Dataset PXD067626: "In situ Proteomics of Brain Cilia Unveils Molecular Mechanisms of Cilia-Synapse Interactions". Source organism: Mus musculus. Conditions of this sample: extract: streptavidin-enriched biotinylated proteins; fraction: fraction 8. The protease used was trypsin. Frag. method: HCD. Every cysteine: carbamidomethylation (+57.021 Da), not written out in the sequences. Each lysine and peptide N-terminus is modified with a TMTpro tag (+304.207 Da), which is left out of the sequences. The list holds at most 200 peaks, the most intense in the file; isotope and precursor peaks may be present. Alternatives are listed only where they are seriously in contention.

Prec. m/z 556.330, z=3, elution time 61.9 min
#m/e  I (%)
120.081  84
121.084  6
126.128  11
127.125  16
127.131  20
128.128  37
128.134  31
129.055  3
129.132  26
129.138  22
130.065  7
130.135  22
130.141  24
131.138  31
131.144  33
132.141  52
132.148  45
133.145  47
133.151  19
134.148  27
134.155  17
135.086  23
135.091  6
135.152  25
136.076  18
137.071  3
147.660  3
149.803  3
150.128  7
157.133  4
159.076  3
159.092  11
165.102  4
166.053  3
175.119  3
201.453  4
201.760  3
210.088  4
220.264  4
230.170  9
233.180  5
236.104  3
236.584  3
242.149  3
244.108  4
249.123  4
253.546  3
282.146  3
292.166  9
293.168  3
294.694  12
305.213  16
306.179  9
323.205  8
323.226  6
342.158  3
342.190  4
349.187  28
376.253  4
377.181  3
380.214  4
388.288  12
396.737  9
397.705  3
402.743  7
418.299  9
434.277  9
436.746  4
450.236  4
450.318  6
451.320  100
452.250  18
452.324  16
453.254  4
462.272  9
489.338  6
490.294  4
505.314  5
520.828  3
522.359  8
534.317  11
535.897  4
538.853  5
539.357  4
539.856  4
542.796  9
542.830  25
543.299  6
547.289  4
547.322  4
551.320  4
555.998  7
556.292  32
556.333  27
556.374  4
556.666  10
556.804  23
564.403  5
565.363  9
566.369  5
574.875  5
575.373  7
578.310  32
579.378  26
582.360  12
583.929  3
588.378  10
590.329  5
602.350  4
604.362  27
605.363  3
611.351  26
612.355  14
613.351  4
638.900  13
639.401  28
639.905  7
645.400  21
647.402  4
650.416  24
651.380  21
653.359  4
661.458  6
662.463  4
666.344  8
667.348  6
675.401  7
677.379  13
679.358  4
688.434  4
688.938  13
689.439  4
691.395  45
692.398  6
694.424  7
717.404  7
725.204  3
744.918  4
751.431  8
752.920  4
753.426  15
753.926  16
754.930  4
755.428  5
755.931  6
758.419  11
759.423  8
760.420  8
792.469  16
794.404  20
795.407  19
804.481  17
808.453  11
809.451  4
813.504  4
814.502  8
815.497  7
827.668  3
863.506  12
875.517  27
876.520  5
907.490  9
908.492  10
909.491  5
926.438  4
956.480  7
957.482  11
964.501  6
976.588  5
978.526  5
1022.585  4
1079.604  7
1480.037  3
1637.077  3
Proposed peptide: ASDILAFGHK, very high, 99%
Modified residues: only the fixed ones
Chemical formula: C64[13C]14H125N15[15N]4O20
Theoretical neutral mass: 1665.9699 Da
Backbone bonds with an ion: 8 of 9
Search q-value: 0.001
From protein: Transient receptor potential cation channel subfamily M member 3 (Trpm3, J9SQF3)
Species: Mus musculus
Observed mass: 1665.968 Da
Order taken from the database: S2-D3
Assigned peaks: immonium F 120.081, immonium F isotope 121.084, reporter 126.128, reporter 127.125, reporter 127.131, reporter 128.128, reporter 128.134, reporter 129.132, reporter 129.138, reporter 130.135, reporter 130.141, reporter 131.138, reporter 131.144, reporter 132.141, reporter 132.148, reporter 133.145, reporter 133.151, reporter 134.148, reporter 134.155, reporter 135.152, y2²⁺ 294.694, tag ion 305.213, y3²⁺ 323.205, int FGH 342.158, b1 376.253, y4²⁺ 396.737, y1 451.320, y1 isotope 452.324, precursor³⁺ 556.333, precursor³⁺ isotope 556.666, b3 578.310, y2 588.378, y3 645.400, b4 691.395, b4 isotope 692.398, y4 792.469, b5 804.481, y5 863.506, b6 875.517, b6 isotope 876.520, y6 976.588, b7 1022.585, b8 1079.604